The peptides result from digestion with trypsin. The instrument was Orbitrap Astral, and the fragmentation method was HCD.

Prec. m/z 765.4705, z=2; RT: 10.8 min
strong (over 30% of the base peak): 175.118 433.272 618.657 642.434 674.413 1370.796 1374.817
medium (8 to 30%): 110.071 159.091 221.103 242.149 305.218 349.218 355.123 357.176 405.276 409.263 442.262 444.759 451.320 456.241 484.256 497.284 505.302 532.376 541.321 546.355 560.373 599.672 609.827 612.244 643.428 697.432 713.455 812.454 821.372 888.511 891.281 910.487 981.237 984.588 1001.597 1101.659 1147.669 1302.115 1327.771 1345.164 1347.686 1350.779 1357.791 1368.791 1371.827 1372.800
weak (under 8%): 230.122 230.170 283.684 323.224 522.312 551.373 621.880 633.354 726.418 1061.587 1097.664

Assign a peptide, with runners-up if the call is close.
* (tmtpro)-QLQVDLQILR, high, 99%

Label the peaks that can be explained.
y5 642.434, y1 175.118, b3 674.413, b1 433.272, y8 984.588, int(DLQ) 357.176, b6 1001.597, a1 405.276, b2 546.355, b5 888.511, int(LQVD) 456.241, y9 1097.664

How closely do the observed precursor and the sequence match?
The error is +0.2 ppm relative to the theoretical m/z of 765.4704.

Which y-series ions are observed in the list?
y1, y5, y8 and y9.